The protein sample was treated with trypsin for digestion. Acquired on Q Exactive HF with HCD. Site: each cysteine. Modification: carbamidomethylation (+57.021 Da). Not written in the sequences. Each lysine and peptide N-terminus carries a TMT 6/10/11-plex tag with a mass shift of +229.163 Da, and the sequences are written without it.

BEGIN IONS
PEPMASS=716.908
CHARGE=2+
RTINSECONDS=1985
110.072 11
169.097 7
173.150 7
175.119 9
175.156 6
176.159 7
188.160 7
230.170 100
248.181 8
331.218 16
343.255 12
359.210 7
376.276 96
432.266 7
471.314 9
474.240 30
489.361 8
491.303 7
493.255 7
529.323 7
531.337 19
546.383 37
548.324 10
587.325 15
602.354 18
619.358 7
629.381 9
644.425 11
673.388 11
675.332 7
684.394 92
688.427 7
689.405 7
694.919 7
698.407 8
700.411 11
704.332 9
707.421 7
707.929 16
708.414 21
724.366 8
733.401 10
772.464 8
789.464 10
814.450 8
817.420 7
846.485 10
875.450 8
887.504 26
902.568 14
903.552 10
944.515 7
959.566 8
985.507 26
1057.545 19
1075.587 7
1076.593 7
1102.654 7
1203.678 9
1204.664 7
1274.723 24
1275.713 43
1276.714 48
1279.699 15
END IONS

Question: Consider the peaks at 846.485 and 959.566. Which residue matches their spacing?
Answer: Difference 113.081, in line with leucine or isoleucine (L/I) (residue mass 113.084).

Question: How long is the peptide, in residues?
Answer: Residue count: 9.

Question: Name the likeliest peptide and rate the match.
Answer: EDILNAGDK (0.99)

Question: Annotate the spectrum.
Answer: 230.170 = whole tag | 376.276 = y1 | 474.240 = b2 | 1057.545 = b8 | 331.218 = a1 | 587.325 = b3 | 700.411 = b4 | 846.485 = y6 | 733.401 = y5 | 548.324 = y3 | 814.450 = b5 | 959.566 = y7 | 619.358 = y4 | 491.303 = y2 | 359.210 = b1
Probable second peptide in the scan: TTVIQDGIK, charge 2, m/z 716.94; its peaks: 432.266 = b2 | 489.361 = y2 | 531.337 = b3 | 546.383 = y3 | 789.464 = y5 | 887.504 = b6